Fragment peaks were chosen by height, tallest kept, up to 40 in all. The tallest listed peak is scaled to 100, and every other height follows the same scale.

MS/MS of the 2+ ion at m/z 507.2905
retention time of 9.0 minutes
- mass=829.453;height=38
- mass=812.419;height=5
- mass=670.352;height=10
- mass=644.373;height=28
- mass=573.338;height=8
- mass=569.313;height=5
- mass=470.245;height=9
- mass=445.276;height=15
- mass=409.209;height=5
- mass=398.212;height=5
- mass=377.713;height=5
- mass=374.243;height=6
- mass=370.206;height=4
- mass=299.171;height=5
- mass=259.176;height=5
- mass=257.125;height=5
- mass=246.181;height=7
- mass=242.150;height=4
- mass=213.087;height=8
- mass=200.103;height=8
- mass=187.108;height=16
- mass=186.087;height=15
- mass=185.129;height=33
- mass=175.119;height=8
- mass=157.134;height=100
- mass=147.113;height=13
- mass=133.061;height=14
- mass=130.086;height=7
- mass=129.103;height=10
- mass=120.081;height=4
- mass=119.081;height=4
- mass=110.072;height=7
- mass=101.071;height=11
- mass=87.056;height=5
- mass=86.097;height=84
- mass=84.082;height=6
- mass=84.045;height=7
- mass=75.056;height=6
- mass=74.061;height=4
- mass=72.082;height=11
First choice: ALGQAQAQVK
Estimated confidence: almost certain, 99%
Calculated mass: 1012.5665 Da | Precursor mass error: -0.1 ppm | From protein: Organic solvent ABC transporter (MXAN_3745, Q1D5Z6) | Protein's organism: Myxococcus xanthus
Fragment ions: y1 at 147.113; y2 at 246.181; y3 at 374.243; y4 at 445.276; y5 at 573.338; y6 at 644.373; y8 at 829.453; b2 at 185.129; b3 at 242.150; b4 at 370.206; y1-H2O at 129.103; y1-NH3 at 130.086; y8-NH3 at 812.419; a2 at 157.134; int(GQ) at 186.087; int(QA) at 200.103; int(GQA) at 257.125; int(LGQ) at 299.171; immonium V at 72.082; immonium Q-NH3 at 84.045; immonium K-NH3 at 84.082; immonium L/I at 86.097; immonium Q at 101.071

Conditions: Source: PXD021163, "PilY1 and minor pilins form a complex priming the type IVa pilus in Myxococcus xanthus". The sample comes from Myxococcus xanthus DK 1622. The study asks how PilY1 and four minor pilins contribute to type IVa pilus extension in Myxococcus xanthus. Label-free proteomics was used on whole-cell extracts of cells grown on CTT agar and on pull-downs of tagged PilY1.3 or PilW3 against tagged GFP controls, to find interaction partners within the pilus machine. The sample: strain: DK1622 derivative. The protein sample was treated with trypsin for digestion. Acquired on Q Exactive.